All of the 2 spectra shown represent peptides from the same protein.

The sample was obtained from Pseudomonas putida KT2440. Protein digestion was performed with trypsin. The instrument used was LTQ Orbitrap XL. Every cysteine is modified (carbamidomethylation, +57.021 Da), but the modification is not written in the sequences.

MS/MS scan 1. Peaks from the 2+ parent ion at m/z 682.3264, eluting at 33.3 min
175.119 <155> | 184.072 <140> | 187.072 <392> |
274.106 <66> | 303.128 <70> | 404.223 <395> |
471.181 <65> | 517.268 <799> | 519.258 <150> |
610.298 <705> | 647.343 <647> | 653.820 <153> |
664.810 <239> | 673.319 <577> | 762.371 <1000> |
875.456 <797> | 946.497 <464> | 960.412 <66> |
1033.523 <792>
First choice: GSGESALDKDQTR (prob. 0.99)
Marked peaks:
  175.12 y1
  184.07 b3-H2O
  187.07 GE internal
  404.22 y3
  471.18 b6-H2O
  517.27 y9(2+)
  519.26 y4
  610.30 y11(2+)
  647.34 y5
  653.82 y12(2+)
  673.32 parent-H2O(2+)
  762.37 y6
  875.46 y7
  946.50 y8
  960.41 b10
  1033.52 y9

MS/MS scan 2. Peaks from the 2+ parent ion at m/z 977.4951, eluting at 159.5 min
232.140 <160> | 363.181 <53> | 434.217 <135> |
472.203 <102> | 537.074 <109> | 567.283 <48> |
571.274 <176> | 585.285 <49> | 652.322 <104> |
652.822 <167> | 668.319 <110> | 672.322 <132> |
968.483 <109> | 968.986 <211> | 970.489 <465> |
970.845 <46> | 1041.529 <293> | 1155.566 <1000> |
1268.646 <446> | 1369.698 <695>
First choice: EIDNLTINAGQLTHAMGR (prob. 0.95); EIDNLTLNAGQLTHAMGR (prob. 0.05)
The I/L forms fit the peaks equally well.
Marked peaks for the leading candidate:
  232.14 y2
  363.18 y3
  434.22 y4
  472.20 b4
  567.28 b5-H2O
  571.27 y5
  585.29 b5
  668.32 b6-H2O
  672.32 y6
  968.48 parent-H2O(2+)
  968.99 parent-NH3(2+)
  970.49 y9
  1041.53 b10
  1155.57 y11
  1268.65 y12
  1369.70 y13

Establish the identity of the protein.
Outer-membrane porin E (oprE, Q88R99).

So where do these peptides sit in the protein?
EIDNLTINAGQLTHAMGR (161-178), GSGESALDKDQTR (422-434).

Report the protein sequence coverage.
The protein has 444 residues and they cover 31 of them (7%).